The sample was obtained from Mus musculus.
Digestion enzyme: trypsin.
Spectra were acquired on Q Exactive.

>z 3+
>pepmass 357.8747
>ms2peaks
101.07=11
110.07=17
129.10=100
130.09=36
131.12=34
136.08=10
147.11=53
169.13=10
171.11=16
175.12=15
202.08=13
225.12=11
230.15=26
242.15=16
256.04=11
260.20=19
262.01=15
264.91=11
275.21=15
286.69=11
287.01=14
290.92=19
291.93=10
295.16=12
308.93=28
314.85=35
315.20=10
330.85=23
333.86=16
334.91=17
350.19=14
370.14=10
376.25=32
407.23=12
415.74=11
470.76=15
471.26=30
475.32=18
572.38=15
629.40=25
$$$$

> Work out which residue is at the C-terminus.
That is lysine (K).

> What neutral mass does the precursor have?
That works out to 1070.602 Da: (m/z − 1.00728) × 3.

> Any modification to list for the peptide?
Negative.

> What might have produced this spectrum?
LQSNGPVTKK
Conf.: 99%

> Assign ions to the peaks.
mz,ion
129.10,y1-H2O
147.11,y1
130.09,y1-NH3
376.25,y3
471.26,y9-NH3²⁺
629.40,y6
475.32,y4
242.15,b2
572.38,y5
275.21,y2
470.76,y9-H2O²⁺
407.23,y8-NH3²⁺
225.12,b2-NH3
101.07,Imm-Q
415.74,y8²⁺
286.69,y5²⁺
315.20,y6²⁺

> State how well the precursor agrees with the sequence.
That is an error of -5.7 ppm, since the calculated m/z is 357.8767.

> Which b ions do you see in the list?
b2.